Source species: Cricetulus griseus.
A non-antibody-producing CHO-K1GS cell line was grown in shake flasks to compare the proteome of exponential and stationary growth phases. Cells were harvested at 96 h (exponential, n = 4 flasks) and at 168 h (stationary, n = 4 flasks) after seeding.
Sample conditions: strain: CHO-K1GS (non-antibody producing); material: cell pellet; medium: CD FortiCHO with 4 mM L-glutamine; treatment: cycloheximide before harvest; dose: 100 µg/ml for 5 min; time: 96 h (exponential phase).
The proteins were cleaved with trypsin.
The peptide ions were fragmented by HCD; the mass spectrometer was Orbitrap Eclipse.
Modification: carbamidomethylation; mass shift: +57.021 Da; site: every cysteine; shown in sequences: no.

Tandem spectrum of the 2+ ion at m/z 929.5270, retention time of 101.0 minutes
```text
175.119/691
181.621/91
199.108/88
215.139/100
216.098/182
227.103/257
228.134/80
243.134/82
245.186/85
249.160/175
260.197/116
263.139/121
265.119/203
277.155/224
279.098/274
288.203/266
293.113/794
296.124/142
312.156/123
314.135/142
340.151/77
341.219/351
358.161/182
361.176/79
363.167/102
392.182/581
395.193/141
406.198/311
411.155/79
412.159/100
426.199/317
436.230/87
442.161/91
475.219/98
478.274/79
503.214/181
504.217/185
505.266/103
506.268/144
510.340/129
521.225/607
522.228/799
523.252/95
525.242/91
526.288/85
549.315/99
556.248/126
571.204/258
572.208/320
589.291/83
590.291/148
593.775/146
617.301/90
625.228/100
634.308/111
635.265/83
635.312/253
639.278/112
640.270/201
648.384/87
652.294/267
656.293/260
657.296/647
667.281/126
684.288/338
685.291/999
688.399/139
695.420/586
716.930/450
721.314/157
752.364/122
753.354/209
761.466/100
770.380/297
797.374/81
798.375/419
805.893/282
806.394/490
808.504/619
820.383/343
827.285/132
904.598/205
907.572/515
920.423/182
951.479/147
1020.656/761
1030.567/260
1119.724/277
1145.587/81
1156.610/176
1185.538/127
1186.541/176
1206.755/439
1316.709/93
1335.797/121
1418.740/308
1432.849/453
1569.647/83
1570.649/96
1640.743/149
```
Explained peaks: 260.20 y2, 510.34 y4, 695.42 y6, 808.50 y7, 907.57 y8, 1020.66 y9, 1119.72 y10, 1206.76 y11, 1335.80 y12, 1432.85 y13, 716.93 y13++, 312.16 b3, 426.20 b4, 523.25 b5, 652.29 b6, 951.48 b9, 635.27 b6-NH3, 721.31 b7-H2O, 820.38 b8-H2O, 296.12 int. PES-H2O, 314.14 int. PES, 436.23 int. IGQH, 526.29 int. PESVL
Matches:
1. [Gln->pyro-Glu]-QVTNPESVLVIGQHILK (near certain)
Modified residues: cyclisation to pyroglutamate on the N-terminus | Calculated mass: 1857.0360 Da | Backbone bonds with an ion: 11 of 16 | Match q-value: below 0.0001 | Precursor neutral mass: 1857.039 Da | Residues whose order the peaks leave open: Q1-T3, G12-Q13, H14-I15, L16-K17